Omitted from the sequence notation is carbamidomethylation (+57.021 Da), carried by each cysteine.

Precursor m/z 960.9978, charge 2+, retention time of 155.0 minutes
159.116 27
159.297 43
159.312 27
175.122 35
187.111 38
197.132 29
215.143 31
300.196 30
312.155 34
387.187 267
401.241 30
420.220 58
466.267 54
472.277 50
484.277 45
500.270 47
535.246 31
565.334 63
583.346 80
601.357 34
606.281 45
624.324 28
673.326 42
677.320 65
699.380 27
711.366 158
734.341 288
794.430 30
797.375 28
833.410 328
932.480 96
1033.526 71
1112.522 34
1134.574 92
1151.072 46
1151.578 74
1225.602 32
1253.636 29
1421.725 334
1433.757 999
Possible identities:
1) DTLGIPVITDVHSPEEAK | 0.90
Elemental formula: C84H137N21O30 | Precursor error: -1.5 ppm | Bond coverage: 5 of 17 | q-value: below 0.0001 | Observed mass: 1919.981 Da | Stretches of unproven order: D1-G4, P6-V7, T9-V11, H12-K18
Interpreted peaks: y13 at 1421.725 | b4 at 387.187 | y13++ at 711.366 | a5 at 472.277 | b5 at 500.270 | b3-H2O at 312.155 | y10 at 1112.522 | y11 at 1225.602 | y7 at 797.375

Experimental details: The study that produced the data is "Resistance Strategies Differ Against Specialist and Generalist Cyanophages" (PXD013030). The sample was digested using trypsin. The fragmentation method was HCD, and the measurements were made on Q Exactive.